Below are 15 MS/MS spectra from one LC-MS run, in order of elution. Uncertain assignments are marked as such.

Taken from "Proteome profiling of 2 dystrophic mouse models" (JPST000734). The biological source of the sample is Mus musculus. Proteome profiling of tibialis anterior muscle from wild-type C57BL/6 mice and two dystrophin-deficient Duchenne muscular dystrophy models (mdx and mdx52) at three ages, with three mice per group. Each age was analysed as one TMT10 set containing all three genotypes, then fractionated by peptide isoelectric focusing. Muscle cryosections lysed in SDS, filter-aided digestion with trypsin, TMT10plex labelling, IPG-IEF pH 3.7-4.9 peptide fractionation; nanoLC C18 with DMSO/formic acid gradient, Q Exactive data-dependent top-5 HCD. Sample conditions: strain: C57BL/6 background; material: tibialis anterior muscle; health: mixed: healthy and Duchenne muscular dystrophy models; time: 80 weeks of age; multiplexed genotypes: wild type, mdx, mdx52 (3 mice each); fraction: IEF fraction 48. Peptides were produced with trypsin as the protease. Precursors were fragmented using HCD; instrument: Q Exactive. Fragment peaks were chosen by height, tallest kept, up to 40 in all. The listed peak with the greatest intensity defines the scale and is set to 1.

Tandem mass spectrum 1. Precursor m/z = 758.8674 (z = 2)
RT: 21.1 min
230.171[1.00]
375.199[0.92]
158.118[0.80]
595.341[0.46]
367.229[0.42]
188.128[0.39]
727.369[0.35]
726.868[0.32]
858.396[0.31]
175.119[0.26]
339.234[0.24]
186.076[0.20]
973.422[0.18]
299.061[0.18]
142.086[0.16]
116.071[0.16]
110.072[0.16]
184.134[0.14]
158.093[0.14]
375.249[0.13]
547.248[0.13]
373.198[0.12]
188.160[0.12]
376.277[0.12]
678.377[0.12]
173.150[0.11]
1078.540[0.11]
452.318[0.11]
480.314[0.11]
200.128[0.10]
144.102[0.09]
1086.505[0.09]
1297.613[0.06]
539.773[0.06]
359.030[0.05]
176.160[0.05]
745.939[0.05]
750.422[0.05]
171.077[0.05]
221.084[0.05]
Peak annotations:
110.072	imm H
158.093	y1-NH3+
175.119	y1+
230.171	cleaved tag
339.234	a1+
367.229	b1+
375.199	y3+
452.318	a2+
480.314	b2+
547.248	y5+
595.341	b3+
678.377	b4-CH4SO+
726.868	parent-CH4SO++
727.369	parent-CH4SO++ isotope
858.396	y8-CH4SO+
973.422	y9-CH4SO+
1078.540	b8-CH4SO+
1086.505	y10-CH4SO+
Suggested sequence: [+229.1629]-HIDM[+15.9949]VEGDE[+14.0157]GR
Match confidence: very likely
Formula: C59[13C]4H102N17[15N]O23S | Calculated mass: 1515.7190 Da | Bonds covered: 6 of 10

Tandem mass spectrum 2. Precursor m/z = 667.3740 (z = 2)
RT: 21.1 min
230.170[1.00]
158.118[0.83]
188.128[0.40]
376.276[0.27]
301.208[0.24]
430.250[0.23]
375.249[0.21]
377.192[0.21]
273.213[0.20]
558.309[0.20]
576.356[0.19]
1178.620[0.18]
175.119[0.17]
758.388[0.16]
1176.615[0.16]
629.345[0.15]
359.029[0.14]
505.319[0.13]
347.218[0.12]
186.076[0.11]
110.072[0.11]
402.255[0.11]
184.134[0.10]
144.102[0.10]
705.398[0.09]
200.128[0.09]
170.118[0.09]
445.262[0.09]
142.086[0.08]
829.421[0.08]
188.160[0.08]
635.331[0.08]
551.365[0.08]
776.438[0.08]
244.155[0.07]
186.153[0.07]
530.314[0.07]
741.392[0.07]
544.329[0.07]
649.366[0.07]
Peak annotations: none
Suggested sequence: unassigned

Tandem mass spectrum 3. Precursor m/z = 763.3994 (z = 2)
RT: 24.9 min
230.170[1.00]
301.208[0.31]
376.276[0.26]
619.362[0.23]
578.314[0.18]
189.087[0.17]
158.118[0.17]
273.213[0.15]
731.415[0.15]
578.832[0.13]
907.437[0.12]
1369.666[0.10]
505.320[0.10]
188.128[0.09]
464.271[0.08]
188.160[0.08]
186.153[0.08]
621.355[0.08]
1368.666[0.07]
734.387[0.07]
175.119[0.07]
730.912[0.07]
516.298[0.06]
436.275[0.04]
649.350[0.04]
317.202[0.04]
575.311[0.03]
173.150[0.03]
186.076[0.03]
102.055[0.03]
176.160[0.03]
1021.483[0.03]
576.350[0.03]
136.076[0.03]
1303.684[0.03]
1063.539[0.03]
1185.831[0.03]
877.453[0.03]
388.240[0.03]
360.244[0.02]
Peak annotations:
102.055	imm E
136.076	imm Y
230.170	cleaved tag
273.213	a1+
301.208	b1+
376.276	y1+
436.275	a2+
464.271	b2+
505.320	y2+
578.314	b3+
619.362	y3+
621.355	a4+
649.350	b4+
734.387	y4+
877.453	y5+
907.437	b6+
1021.483	b7+
Suggested sequence: [+229.1629]-AYNAE[+14.0157]DNEK[+229.1629]
Match confidence: very likely
Formula: C60[13C]8H106N14[15N]2O23 | Calculated mass: 1524.7826 Da | Bonds covered: 8 of 8

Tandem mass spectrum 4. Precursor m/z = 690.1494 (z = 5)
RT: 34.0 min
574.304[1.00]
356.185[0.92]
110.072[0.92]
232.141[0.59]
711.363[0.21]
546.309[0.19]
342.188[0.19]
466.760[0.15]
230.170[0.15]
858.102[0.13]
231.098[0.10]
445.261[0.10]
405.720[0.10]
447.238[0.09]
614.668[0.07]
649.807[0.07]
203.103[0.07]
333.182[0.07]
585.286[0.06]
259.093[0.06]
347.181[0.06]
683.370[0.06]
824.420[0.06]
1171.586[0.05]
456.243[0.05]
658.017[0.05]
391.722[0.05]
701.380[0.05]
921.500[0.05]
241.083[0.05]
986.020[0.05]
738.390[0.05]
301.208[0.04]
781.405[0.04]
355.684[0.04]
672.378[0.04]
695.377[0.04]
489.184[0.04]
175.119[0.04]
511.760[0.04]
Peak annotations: none
Suggested sequence: no reliable match

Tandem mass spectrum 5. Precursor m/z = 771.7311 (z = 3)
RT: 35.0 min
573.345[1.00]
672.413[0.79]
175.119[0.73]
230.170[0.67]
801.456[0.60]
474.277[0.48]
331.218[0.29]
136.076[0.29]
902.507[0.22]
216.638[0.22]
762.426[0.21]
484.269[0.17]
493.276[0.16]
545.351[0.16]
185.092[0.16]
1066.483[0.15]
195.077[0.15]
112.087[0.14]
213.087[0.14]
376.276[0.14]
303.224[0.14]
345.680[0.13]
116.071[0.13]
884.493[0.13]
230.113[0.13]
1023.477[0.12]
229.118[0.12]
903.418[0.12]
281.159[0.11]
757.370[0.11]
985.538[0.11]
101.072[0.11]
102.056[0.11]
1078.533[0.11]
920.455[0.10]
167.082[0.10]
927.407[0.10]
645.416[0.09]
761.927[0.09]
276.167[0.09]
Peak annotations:
101.072	imm Q
102.056	imm E
112.087	imm R-NH3
136.076	imm Y
175.119	y1+
216.638	y3++
229.118	int(VE)
230.113	int(TQ)
230.170	cleaved tag
281.159	y4++
303.224	a1+
331.218	b1+
345.680	y5++
474.277	b2+
545.351	a3+
573.345	b3+
672.413	b4+
801.456	b5+
884.493	b6-H2O+
902.507	b6+
903.418	y7-NH3+
985.538	b7-H2O+
1066.483	y8-NH3+
Suggested sequence: [+229.1629]-TE[+14.0157]VVETTQVYTEEETRR
Match confidence: very likely
Formula: C95[13C]4H162N25[15N]O37 | Calculated mass: 2312.1699 Da | Bonds covered: 10 of 16

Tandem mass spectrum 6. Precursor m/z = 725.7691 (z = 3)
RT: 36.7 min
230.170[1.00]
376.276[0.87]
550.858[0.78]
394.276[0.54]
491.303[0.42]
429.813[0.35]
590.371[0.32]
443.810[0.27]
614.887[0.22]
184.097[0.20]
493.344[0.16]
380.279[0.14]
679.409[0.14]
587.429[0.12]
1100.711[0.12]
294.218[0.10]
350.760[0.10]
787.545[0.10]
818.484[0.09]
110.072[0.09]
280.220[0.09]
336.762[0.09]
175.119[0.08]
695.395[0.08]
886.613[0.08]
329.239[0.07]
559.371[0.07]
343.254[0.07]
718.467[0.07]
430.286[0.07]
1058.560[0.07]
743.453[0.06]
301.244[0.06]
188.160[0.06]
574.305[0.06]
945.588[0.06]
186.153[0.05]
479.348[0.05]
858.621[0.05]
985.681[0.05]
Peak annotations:
230.170	cleaved tag
294.218	b1++
350.760	b2++
376.276	y1+
394.276	b3++
443.810	b4++
491.303	y2+
493.344	b5++
550.858	b6++
587.429	b1+
590.371	y3+
614.887	b7++
679.409	b8++
787.545	b3+
818.484	y4+
858.621	a4+
886.613	b4+
985.681	b5+
1058.560	y6-NH3+
1100.711	b6+
Suggested sequence: [+229.1629]-K[+229.1629]LSVVDQEK[+100.0160]VDK[+229.1629]
Match confidence: very likely
Formula: C88[13C]12H170N19[15N]3O30 | Calculated mass: 2174.2767 Da | Bonds covered: 11 of 11

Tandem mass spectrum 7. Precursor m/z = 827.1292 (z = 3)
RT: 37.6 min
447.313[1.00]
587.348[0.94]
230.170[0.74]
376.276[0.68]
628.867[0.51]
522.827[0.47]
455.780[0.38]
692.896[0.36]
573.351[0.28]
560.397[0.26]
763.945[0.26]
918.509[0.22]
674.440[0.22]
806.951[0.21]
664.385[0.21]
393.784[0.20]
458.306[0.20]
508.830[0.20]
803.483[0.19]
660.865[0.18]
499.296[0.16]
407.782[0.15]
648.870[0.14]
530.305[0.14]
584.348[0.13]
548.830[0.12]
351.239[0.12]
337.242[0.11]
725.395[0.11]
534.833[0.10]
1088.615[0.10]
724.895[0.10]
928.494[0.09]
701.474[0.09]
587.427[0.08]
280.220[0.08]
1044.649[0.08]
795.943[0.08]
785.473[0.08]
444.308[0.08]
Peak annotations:
230.170	cleaved tag
351.239	b2++
376.276	y1+
407.782	b3++
447.313	y2+
458.306	b4++
522.827	b5++
560.397	y3+
587.348	b6++
587.427	b1+
660.865	b7++
674.440	y4+
701.474	b2+
724.895	b9++
725.395	b9++ isotope
785.473	y5-H2O+
803.483	y5+
918.509	y6+
1044.649	b5+
1088.615	y8+
Suggested sequence: [+229.1629]-K[+229.1629]NLTEEM[+15.9949]AGLDENIAK[+229.1629]
Match confidence: near certain
Formula: C98[13C]12H186N23[15N]3O35S | Calculated mass: 2478.3608 Da | Bonds covered: 15 of 15

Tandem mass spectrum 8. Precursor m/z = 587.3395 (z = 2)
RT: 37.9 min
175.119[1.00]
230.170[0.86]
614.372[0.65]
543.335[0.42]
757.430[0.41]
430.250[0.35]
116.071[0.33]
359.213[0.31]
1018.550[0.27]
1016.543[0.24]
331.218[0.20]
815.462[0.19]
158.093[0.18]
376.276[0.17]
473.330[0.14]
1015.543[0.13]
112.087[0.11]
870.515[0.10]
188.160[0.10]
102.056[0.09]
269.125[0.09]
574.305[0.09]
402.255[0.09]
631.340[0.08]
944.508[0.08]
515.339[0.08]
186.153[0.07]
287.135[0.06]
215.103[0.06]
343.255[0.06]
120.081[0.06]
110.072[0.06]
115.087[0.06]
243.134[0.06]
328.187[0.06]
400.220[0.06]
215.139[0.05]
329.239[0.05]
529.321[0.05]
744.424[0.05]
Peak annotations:
102.056	imm E
112.087	imm R-NH3
158.093	y1-NH3+
175.119	y1+
215.103	int(AE[+14.0157])
215.139	int(LE-CO)
230.170	cleaved tag
243.134	int(LE)
287.135	y2-NH3+
328.187	int(IAE[+14.0157])
331.218	a1+
359.213	b1+
400.220	y3-NH3+
402.255	a2+
430.250	b2+
515.339	a3+
543.335	b3+
614.372	b4+
631.340	y5+
744.424	y6+
757.430	b5+
815.462	y7+
870.515	b6+
Suggested sequence: [+229.1629]-EAIAE[+14.0157]LER
Match confidence: very likely
Formula: C48[13C]4H89N12[15N]O17 | Calculated mass: 1172.6604 Da | Bonds covered: 7 of 7

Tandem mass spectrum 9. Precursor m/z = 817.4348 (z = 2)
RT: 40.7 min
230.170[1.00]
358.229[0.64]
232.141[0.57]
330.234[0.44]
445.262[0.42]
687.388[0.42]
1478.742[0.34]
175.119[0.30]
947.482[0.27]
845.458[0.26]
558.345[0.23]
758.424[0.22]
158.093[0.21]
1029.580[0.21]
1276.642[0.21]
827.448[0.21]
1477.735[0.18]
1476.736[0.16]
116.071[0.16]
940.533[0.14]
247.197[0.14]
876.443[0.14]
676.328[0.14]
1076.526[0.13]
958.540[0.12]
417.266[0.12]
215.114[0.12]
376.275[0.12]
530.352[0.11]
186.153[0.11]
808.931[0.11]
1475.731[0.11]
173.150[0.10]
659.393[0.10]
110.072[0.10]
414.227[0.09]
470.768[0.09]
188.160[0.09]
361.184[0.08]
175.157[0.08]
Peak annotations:
158.093	y1-NH3+
175.119	y1+
215.114	y2-NH3+
230.170	cleaved tag
232.141	y2+
330.234	a1+
358.229	b1+
361.184	y3+
417.266	a2+
445.262	b2+
530.352	a3+
558.345	b3+
659.393	a4+
676.328	y6+
687.388	b4+
758.424	b5+
827.448	b6-H2O+
845.458	b6+
876.443	y8+
940.533	b7-H2O+
947.482	y9+
958.540	b7+
1029.580	b8+
1076.526	y10+
1276.642	y12+
Suggested sequence: [+229.1629]-QSLEASLAE[+14.0157]TEGR
Match confidence: very likely
Formula: C65[13C]4H117N18[15N]O26 | Calculated mass: 1632.8522 Da | Bonds covered: 11 of 12

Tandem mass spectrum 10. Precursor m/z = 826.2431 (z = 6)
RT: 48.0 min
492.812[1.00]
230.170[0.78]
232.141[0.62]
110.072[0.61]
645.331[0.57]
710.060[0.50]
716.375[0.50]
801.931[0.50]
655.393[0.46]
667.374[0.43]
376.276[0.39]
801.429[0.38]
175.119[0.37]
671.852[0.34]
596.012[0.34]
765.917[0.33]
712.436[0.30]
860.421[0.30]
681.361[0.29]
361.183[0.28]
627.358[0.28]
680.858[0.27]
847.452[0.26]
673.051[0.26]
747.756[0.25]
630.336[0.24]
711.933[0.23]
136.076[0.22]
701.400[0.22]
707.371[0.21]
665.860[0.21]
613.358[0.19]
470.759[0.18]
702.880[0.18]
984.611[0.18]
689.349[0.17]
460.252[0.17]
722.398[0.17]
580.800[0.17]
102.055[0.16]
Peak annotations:
102.055	imm E
110.072	imm H
136.076	imm Y
175.119	y1+
230.170	cleaved tag
492.812	y6++
580.800	b8++
627.358	y5+
630.336	b9++
665.860	y9++
671.852	b10-H2O++
680.858	b10++
681.361	b10++ isotope
689.349	b4+
707.371	b11-H2O++
716.375	b11++
722.398	y10++
765.917	y11++
801.429	b13++
801.931	b13++ isotope
847.452	y12++
984.611	y6+
Suggested sequence: [+229.1629]-ALC[+57.0215]DRDVTVTAIGIGDM[+15.9949]FHETHESEN[+0.9840]LYSIAC[+57.0215]DK[+229.1629]PQQVR with an M+1 precursor
Match confidence: toss-up
Next best: [+229.1629]-ALC[+57.0215]DRDVTVTAIGIGDM[+15.9949]FHETHESENLYSIAC[+57.0215]DK[+229.1629]PQQVR with an M+2 precursor (long shot)
Either deamidation, or the instrument picked a heavier isotope.

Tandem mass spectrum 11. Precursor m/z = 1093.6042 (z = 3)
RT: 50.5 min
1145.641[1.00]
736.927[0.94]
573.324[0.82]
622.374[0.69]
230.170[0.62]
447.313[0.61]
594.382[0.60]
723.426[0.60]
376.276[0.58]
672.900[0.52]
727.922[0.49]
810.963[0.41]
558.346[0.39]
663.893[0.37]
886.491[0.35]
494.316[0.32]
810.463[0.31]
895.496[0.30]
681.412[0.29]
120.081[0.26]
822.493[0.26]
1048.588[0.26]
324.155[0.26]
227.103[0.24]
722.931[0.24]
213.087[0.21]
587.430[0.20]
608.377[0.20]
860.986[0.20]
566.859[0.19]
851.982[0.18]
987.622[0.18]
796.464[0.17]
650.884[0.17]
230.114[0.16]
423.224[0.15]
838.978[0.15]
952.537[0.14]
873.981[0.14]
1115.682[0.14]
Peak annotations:
120.081	imm F
213.087	int(PD)
227.103	int(PE)
230.114	int(QT)
230.170	cleaved tag
324.155	int(PPE)
376.276	y1+
423.224	int(LPDP)
447.313	y2+
494.316	b5++
558.346	b6++
573.324	y8++
587.430	b1+
594.382	y3+
622.374	b7++
663.893	b8-H2O++
672.900	b8++
723.426	y4+
727.922	b9-H2O++
736.927	b9++
810.463	b10++
810.963	b10++ isotope
822.493	y5+
851.982	b11-H2O++
860.986	b11++
895.496	b12-H2O++
952.537	b13-NH3++
987.622	b5+
1048.588	y7+
1115.682	b6+
1145.641	y8+
Suggested sequence: [+229.1629]-K[+229.1629]GLTEQQTQFTSLPDPPEVEFAK[+229.1629] with an M+1 precursor
Match confidence: near certain
Formula: C140[13C]12H240N31[15N]3O45 | Calculated mass: 3276.7850 Da | Bonds covered: 15 of 22

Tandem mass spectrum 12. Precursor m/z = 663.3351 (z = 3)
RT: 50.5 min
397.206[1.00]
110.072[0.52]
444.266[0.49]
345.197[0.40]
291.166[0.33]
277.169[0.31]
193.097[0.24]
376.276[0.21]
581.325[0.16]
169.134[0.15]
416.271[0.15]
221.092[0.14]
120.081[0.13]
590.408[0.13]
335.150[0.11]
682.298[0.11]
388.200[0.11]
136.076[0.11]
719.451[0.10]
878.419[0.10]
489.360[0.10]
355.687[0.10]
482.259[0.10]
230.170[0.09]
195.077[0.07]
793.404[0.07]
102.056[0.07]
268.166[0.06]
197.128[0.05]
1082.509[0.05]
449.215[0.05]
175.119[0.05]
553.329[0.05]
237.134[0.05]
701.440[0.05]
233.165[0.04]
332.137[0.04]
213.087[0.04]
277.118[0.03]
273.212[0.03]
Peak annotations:
102.056	imm E
110.072	imm H
120.081	imm F
169.134	int(T[-18.0106]L-CO)
175.119	y1+
195.077	int(ET[-18.0106]-H2O)
197.128	int(T[-18.0106]L)
213.087	int(ET[-18.0106])
230.170	cleaved tag
237.134	int(VH)
268.166	int(PVA)
277.118	int(FE)
291.166	b3++
335.150	y2+
345.197	b1+
355.687	b4++
388.200	b5-H2O++
397.206	b5++
416.271	a2+
444.266	b2+
449.215	int(VHET[-18.0106])
482.259	b7++
553.329	a3+
581.325	b3+
682.298	y5+
793.404	b5+
878.419	y7+
1082.509	y9+
Suggested sequence: [+229.1629]-DVHET[-18.0106]LGFPVAFEC[+57.0215]R
Match confidence: likely
Next best: [+229.1629]-DVHE[-18.0106]TLGFPVAFEC[+57.0215]R (long shot)
Same sequence; the site is what is uncertain.

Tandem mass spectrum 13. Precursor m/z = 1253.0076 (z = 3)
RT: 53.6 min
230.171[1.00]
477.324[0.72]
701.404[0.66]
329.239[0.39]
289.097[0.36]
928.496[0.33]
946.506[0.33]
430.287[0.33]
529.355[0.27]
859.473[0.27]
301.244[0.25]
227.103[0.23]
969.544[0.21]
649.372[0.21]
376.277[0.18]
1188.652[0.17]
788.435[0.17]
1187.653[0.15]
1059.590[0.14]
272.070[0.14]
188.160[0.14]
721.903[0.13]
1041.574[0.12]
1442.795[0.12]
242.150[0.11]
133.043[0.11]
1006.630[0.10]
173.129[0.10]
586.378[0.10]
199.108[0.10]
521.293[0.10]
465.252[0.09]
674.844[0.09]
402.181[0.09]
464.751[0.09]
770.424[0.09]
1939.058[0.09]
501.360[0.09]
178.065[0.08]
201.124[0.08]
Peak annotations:
133.043	imm C(cam)
173.129	int(TV-CO)
199.108	int(TP)
201.124	int(TV)
227.103	int(PE)
230.171	cleaved tag
242.150	int(LQ)
289.097	int(QC[+57.0215])
301.244	a1+
329.239	b1+
376.277	y1+
402.181	int(LQC[+57.0215])
430.287	b2+
477.324	y2+
501.360	a3+
529.355	b3+
586.378	b4+
649.372	y4+
701.404	b5+
721.903	y8++
770.424	b6-H2O+
788.435	b6+
859.473	b7+
928.496	b8-H2O+
946.506	b8+
969.544	y13++
1006.630	y5+
1041.574	b9-H2O+
1059.590	b9+
1187.653	b10+
1188.652	b10+ isotope
1442.795	y8+
Suggested sequence: [+229.1629]-VTVGDSASLQC[+57.0215]QLAGTPEIGVSWYK[+229.1629]GDTK[+229.1629] with an M+2 precursor
Match confidence: near certain
Formula: C157[13C]12H271N38[15N]3O52S | Calculated mass: 3753.9856 Da | Bonds covered: 16 of 28

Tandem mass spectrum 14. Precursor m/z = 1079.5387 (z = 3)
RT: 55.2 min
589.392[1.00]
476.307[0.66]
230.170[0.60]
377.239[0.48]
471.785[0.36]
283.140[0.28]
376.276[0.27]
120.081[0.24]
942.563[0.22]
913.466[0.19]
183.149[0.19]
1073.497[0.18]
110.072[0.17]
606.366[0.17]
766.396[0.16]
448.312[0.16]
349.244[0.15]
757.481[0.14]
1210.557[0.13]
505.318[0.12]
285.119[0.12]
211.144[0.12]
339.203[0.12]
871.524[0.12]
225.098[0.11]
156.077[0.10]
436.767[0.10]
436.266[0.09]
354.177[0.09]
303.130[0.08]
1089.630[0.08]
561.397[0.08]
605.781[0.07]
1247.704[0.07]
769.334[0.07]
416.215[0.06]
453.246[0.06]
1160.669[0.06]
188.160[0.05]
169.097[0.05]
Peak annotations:
110.072	imm H
120.081	imm F
169.097	int(PA)
183.149	int(LP-CO)
211.144	int(LP)
230.170	cleaved tag
283.140	int(PAN)
339.203	int(PLQ)
349.244	a1+
354.177	int(PANA)
376.276	y1+
377.239	b1+
448.312	a2+
453.246	int(PLQN)
476.307	b2+
505.318	y2+
561.397	a3+
589.392	b3+
605.781	y7++
606.366	y3+
757.481	b5+
766.396	y4+
769.334	y10++
871.524	b6+
913.466	y5+
942.563	b7+
1073.497	y6+
1089.630	b8+
1160.669	b9+
1210.557	y7+
1247.704	b10+
Suggested sequence: [+229.1629]-FVLPANAFASPLQNPDN[+0.9840]HC[+57.0215]FC[+57.0215]TEK[+229.1629]
Match confidence: very likely
Formula: C139[13C]8H220N34[15N]2O42S2 | Calculated mass: 3235.5836 Da | Bonds covered: 17 of 23

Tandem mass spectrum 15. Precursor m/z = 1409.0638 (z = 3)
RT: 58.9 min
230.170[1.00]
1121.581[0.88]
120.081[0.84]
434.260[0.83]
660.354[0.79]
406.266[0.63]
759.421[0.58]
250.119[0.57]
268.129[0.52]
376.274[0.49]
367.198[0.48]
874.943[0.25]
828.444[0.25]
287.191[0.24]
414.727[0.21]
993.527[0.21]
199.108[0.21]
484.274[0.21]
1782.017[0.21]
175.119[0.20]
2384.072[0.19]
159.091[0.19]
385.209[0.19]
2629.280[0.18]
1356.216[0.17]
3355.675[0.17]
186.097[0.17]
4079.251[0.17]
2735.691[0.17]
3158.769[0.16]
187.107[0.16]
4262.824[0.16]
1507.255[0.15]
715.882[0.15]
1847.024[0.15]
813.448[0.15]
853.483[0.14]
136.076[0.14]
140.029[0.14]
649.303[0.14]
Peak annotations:
120.081	imm F
136.076	imm Y
159.091	imm W
175.119	y1+
187.107	int(VS)
199.108	int(PT)
230.170	cleaved tag
287.191	b1+
385.209	int(PTSV)
406.266	a2+
434.260	b2+
484.274	int(PTSVV)
660.354	b4+
759.421	b5+
828.444	b6-H2O+
993.527	b7+
1121.581	b8+
Suggested sequence: [+229.1629]-GFPEVSFQPTSVVVVTWESVAPYGGPSSSPAEEGK[+229.1629]R with an M+2 precursor
Match confidence: toss-up